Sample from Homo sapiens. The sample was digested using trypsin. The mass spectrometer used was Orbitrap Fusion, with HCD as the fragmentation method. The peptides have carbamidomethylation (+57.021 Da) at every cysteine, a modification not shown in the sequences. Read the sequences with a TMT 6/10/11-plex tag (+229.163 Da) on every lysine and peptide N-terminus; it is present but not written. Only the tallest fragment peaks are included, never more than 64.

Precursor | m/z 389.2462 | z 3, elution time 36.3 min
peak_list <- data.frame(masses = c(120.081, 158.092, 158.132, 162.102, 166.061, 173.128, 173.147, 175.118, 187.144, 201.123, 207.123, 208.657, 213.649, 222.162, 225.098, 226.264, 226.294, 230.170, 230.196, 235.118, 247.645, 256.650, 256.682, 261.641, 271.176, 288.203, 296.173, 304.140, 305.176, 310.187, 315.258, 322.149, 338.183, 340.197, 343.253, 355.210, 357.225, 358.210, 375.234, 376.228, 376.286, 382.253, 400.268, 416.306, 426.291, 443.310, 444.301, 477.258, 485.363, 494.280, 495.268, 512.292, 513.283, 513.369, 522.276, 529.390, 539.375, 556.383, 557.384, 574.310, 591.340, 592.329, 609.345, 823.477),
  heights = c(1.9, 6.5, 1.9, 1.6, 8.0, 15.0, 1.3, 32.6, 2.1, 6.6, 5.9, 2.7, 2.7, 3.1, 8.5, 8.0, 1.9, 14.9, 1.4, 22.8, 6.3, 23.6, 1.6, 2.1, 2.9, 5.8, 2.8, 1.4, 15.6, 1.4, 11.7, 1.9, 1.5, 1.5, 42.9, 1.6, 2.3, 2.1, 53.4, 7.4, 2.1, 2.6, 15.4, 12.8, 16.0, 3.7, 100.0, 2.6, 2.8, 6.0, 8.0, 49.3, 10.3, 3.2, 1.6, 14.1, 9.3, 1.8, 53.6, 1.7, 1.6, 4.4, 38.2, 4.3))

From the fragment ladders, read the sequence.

Precursor m/z = 389.2462, charge = 3+, neutral mass = 1164.717 Da.

For the y series, read from the C-terminus and start from water plus a proton (19.018):
y1 175.118: +156.100 = R
y2 288.203: +113.085 = L/I
y3 375.234: +87.031 = S
y4 512.292: +137.058 = H
y5 609.345: +97.053 = P
y7 823.477: +214.132 = perhaps L/I + T (order unknown)
Final y -> MH+: 342.25 = L/I with the terminal +229.16

Beginning at a proton (1.007), read the b ions from the N-terminus:
b1 343.253: +342.246 = L/I with the terminal +229.16
b2 444.301: +101.048 = T
b3 557.384: +113.083 = L/I

We match the spectrum to LTLPHSIR, calculated mass 1164.718 Da. Caveat: nothing in these steps tells L from I.

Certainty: 0.99
Matched peaks:
158.092 y1-NH3+
173.128 int(SI-CO)
175.118 y1+
201.123 int(SI)
207.123 int(PH-CO)
225.098 int(HS)
230.170 whole tag
235.118 int(PH)
247.645 y4-H2O++
256.650 y4++
271.176 y2-NH3+
288.203 y2+
296.173 y5-H2O++
304.140 int(PHS-H2O)
305.176 y5++
315.258 a1+
322.149 int(PHS)
338.183 int(HSI)
343.253 b1+
357.225 y3-H2O+
358.210 y3-NH3+
375.234 y3+
416.306 a2+
426.291 b2-H2O+
444.301 b2+
494.280 y4-H2O+
495.268 y4-NH3+
512.292 y4+
529.390 a3+
539.375 b3-H2O+
557.384 b3+
591.340 y5-H2O+
609.345 y5+
823.477 y7+